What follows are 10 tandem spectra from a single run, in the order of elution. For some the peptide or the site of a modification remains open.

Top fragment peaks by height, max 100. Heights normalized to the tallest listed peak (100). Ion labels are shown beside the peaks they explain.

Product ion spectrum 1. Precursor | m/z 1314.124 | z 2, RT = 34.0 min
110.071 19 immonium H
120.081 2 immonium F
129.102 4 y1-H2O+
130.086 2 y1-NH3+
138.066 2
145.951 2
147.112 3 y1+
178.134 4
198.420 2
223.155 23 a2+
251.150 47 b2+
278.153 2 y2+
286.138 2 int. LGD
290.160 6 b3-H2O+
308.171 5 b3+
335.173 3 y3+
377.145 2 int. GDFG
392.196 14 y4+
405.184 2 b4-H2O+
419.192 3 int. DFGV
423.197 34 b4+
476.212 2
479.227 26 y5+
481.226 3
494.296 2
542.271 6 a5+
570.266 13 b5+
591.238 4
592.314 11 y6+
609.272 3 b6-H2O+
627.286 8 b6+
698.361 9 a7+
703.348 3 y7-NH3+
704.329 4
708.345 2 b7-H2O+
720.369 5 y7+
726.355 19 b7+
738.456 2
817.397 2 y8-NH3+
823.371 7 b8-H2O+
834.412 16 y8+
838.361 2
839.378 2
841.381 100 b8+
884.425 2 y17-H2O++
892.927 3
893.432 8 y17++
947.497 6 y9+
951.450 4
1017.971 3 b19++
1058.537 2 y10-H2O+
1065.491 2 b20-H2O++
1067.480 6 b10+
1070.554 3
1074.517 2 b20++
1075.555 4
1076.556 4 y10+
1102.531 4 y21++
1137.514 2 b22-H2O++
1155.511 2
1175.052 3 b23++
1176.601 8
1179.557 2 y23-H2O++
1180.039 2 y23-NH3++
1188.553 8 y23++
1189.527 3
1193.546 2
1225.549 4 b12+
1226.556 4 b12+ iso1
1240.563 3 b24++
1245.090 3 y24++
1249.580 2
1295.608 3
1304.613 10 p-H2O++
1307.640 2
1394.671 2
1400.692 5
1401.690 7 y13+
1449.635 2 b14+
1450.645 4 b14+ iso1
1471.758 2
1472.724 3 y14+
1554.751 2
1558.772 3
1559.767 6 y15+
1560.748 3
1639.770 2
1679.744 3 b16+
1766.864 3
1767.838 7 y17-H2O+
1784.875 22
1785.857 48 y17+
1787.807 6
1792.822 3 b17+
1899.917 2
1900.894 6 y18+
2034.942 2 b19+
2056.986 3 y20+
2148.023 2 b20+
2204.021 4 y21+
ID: HLGDFGVDPESASHTQ(+0.98)INQLSGGMK selected as M+1
Probability: 0.90
Other candidates: none in contention

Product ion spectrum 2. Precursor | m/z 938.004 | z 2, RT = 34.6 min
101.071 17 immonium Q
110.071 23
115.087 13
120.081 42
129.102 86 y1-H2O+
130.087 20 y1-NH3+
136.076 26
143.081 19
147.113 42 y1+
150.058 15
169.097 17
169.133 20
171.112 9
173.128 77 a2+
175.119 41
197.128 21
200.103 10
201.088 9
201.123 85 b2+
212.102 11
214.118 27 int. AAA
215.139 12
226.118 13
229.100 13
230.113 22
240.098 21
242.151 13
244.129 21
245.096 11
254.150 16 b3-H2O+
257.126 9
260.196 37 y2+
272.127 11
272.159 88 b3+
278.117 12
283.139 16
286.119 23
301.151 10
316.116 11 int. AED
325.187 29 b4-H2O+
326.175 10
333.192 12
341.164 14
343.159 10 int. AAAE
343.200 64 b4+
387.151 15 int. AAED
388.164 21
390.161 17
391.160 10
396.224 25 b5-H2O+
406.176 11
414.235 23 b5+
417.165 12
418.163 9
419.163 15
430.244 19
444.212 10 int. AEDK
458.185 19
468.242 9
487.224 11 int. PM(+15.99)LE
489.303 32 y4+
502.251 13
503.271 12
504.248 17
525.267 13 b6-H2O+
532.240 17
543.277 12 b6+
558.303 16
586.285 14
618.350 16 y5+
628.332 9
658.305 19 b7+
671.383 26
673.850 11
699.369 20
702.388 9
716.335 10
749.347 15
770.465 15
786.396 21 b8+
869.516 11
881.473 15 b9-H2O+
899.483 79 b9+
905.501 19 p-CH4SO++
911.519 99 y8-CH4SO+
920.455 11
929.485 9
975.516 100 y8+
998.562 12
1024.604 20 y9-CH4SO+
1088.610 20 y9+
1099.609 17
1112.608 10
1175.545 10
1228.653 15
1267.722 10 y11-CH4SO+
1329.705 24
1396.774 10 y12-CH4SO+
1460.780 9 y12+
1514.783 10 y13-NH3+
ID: SIAAAEDKIPM(+15.99)LETQLK selected as M+1
Probability: 0.95
Other candidates: none in contention

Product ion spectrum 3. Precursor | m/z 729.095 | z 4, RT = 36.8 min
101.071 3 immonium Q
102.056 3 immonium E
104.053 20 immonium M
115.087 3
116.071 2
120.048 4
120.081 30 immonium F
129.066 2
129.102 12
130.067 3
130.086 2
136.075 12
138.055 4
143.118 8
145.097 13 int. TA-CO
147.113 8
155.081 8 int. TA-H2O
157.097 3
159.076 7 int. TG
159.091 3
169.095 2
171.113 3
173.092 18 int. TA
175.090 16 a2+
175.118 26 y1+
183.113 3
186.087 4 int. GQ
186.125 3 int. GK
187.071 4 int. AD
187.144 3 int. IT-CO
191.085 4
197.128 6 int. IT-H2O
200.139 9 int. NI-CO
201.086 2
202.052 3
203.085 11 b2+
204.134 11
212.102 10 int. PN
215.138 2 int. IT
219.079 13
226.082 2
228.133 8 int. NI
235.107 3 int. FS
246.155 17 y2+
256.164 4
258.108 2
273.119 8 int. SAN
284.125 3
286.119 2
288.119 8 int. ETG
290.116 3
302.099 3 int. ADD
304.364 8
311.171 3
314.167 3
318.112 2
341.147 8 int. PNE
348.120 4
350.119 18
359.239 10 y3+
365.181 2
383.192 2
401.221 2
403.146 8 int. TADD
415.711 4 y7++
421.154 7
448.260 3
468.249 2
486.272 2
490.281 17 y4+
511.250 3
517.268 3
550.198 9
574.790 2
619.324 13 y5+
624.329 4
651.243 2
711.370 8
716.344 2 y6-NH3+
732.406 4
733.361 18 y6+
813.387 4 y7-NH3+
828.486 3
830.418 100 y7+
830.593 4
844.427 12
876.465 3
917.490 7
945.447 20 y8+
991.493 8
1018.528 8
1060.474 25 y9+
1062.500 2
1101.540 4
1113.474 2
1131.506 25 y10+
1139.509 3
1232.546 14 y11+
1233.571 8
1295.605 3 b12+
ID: MAMTETGQGKLFSANITADDPNEMIAR selected as M+1
Probability: 0.95
Other candidates: none in contention

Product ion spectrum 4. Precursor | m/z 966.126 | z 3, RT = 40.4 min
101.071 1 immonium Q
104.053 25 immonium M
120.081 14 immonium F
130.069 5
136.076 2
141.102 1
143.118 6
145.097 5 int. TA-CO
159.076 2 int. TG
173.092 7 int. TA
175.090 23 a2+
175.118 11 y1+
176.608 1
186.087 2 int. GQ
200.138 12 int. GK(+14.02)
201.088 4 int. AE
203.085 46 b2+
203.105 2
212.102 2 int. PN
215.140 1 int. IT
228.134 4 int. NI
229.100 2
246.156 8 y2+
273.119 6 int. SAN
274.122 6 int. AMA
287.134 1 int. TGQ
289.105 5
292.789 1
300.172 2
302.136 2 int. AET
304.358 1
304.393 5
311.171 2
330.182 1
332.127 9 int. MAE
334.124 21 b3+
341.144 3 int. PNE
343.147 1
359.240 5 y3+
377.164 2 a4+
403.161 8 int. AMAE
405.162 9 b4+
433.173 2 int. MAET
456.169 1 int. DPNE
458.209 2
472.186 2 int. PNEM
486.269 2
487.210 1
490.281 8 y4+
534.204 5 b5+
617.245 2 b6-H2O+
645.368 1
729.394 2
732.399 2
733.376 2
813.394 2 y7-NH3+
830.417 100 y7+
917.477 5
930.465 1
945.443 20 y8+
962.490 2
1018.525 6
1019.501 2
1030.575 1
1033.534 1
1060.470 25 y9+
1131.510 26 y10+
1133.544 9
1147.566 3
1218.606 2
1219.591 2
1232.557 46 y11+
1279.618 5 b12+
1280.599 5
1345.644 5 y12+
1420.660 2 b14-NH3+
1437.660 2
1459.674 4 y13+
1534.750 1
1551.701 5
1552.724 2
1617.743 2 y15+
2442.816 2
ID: MAMAETGQGK(+14.02)LFSANITADDPNEMIAR
Probability: 0.80
Other candidates: none in contention

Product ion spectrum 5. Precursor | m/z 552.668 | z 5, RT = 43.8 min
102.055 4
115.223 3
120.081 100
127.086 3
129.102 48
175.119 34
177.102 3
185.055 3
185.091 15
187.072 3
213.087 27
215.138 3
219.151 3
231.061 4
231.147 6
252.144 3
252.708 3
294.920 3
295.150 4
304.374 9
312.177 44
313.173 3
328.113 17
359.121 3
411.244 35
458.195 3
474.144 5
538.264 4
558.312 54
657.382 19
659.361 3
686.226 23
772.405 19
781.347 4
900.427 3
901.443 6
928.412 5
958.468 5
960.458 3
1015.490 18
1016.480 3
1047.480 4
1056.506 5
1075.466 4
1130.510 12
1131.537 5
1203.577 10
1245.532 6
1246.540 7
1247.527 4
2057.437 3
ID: unassigned

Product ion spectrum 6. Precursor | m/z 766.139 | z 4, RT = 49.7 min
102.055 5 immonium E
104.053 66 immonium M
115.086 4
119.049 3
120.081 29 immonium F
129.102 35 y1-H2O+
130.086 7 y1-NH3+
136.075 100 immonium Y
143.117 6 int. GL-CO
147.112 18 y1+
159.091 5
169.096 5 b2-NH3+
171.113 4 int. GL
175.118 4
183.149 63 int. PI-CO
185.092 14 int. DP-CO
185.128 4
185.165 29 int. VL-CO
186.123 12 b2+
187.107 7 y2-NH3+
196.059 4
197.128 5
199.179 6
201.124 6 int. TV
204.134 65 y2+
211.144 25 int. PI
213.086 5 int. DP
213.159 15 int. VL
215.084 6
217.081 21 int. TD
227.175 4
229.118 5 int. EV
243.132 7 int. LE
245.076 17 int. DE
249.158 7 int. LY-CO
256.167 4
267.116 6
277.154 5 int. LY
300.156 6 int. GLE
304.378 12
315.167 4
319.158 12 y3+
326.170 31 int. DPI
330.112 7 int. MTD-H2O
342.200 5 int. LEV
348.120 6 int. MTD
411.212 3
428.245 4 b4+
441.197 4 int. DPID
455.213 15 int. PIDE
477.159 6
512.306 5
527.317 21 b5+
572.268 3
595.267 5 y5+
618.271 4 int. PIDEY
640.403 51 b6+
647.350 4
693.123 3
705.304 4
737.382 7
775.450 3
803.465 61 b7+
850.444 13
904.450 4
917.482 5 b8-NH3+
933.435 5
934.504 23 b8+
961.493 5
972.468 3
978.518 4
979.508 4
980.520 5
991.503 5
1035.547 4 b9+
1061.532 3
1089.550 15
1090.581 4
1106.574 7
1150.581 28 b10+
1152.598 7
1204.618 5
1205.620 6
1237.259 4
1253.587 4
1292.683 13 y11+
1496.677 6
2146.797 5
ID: KGLEVLYMTDPIDEYTVQQLKEFDGK selected as M+2
Probability: 0.99
Other candidates: none in contention

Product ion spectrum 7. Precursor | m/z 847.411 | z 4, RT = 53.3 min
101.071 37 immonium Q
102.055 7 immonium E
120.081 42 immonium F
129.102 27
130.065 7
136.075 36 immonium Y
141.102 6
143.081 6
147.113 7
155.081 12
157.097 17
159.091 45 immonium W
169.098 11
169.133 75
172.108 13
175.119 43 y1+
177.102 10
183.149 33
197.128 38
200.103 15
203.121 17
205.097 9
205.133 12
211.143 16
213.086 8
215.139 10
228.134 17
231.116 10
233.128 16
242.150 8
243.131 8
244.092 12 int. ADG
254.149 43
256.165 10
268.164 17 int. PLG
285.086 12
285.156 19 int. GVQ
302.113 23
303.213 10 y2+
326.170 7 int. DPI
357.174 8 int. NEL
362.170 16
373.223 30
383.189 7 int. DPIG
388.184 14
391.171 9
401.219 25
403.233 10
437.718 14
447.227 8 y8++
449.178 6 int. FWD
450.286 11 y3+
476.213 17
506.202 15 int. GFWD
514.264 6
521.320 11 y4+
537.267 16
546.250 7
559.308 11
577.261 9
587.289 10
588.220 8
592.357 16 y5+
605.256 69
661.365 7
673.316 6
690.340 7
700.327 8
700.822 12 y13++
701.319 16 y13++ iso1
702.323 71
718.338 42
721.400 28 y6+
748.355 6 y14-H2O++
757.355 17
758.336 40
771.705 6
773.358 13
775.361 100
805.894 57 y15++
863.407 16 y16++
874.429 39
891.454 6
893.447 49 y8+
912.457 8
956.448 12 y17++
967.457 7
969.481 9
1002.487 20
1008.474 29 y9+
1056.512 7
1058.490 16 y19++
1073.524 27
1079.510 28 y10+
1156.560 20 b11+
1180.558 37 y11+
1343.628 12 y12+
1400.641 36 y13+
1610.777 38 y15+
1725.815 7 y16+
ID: AFENELGVQAPLGFWDPIGYTADGDEAAFKR selected as M+2
Probability: 0.95
Other candidates: none in contention

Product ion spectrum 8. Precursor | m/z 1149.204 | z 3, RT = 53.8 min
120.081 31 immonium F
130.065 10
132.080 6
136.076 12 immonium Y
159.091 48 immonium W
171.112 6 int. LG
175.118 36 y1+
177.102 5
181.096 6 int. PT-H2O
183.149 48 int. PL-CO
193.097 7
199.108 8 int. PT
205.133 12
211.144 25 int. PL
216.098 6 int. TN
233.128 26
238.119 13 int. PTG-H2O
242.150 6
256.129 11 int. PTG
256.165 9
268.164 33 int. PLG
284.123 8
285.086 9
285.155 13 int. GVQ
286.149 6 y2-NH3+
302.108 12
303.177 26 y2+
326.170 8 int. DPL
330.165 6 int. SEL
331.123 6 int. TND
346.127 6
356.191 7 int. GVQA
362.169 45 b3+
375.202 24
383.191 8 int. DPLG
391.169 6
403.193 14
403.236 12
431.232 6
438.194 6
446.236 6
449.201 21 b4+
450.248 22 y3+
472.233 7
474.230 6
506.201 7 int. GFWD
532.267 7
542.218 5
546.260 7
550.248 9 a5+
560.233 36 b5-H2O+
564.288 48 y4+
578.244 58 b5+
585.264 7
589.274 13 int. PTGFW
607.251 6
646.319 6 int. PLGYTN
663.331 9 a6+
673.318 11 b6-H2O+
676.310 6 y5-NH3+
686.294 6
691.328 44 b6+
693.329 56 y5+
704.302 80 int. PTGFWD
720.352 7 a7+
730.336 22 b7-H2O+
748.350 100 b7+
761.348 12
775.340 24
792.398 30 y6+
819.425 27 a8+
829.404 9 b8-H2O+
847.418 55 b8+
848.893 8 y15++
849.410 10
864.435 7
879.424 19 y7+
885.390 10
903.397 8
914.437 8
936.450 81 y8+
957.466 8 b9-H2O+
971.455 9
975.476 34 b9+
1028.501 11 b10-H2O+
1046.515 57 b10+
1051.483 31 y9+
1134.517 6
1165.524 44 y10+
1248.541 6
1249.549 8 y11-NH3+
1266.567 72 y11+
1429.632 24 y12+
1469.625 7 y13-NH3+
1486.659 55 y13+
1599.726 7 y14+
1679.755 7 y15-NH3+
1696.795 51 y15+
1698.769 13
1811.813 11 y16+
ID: AFE(+14.02)SELGVQAPTGFWDPLGYTNDGSVENFQR
Probability: 0.55
Other candidates: none in contention

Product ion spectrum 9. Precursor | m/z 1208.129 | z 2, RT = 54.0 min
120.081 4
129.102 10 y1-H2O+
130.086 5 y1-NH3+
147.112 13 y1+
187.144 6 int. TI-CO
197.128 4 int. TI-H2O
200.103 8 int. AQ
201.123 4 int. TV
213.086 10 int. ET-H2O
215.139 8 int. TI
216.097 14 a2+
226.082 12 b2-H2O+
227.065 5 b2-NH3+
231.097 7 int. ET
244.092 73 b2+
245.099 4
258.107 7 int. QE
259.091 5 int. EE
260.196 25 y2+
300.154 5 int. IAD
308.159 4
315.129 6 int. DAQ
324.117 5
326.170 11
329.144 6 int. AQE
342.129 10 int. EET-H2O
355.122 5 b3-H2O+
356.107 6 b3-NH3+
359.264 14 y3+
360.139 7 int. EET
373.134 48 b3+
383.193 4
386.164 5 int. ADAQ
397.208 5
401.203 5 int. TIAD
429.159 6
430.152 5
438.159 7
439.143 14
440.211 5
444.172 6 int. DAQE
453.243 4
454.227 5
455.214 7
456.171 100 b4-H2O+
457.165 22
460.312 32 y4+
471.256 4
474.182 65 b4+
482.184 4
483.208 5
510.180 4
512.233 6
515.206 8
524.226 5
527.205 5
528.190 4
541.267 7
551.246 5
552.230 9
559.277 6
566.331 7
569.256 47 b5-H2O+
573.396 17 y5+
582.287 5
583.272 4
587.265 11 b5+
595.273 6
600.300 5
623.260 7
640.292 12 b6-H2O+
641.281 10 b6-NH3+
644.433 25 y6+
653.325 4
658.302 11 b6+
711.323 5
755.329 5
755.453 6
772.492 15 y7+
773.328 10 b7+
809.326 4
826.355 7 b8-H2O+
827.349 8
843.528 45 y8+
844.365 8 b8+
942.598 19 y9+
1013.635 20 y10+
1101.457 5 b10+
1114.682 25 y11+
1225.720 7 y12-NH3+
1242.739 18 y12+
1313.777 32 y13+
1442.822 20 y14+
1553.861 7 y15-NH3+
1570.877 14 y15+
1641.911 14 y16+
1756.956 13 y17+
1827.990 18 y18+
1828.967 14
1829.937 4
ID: NEETIADAQEAQTAVAQALTVLK selected as M+1
Probability: 0.99
Other candidates: none in contention

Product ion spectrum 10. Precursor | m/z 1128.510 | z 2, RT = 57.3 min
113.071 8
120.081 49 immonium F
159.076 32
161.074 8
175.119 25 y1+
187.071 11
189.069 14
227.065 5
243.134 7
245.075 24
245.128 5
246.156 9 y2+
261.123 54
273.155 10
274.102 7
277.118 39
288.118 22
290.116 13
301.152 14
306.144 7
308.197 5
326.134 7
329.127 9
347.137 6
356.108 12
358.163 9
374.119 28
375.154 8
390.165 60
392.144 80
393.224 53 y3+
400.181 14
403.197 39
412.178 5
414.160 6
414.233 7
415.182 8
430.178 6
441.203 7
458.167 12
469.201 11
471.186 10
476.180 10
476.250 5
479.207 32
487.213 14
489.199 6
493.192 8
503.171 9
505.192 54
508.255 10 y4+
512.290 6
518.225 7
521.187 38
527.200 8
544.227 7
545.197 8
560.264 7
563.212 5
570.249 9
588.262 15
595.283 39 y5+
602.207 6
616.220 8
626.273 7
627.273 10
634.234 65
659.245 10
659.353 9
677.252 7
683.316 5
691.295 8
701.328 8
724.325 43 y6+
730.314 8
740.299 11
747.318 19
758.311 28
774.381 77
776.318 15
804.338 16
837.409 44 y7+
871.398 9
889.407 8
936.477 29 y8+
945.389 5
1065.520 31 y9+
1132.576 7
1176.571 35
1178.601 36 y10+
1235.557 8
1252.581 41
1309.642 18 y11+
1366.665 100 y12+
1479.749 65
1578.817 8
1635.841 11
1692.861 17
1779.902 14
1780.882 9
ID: GM(+15.99)GDEAGGVVGMLEVIESDFAR selected as M+1
Probability: 0.90
Other candidates: none in contention

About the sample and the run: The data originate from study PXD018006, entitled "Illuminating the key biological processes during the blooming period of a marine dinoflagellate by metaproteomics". The sample is from Prorocentrum donghaiense. Metaproteomic comparison of field-collected cells of the bloom-forming marine dinoflagellate Prorocentrum donghaiense at non-bloom, mid-bloom and late-bloom stages, asking how high biomass growth is sustained under low CO2 and inorganic nutrients. The deposited runs appear to be high-pH fractions of peptide samples. Recorded for this sample: material: cells (field phytoplankton); setting: coastal sea, dinoflagellate bloom area; extract: tryptic peptides, high-pH reversed-phase fraction. Proteolytic enzyme: trypsin. Run on Q Exactive HF, fragmented with HCD.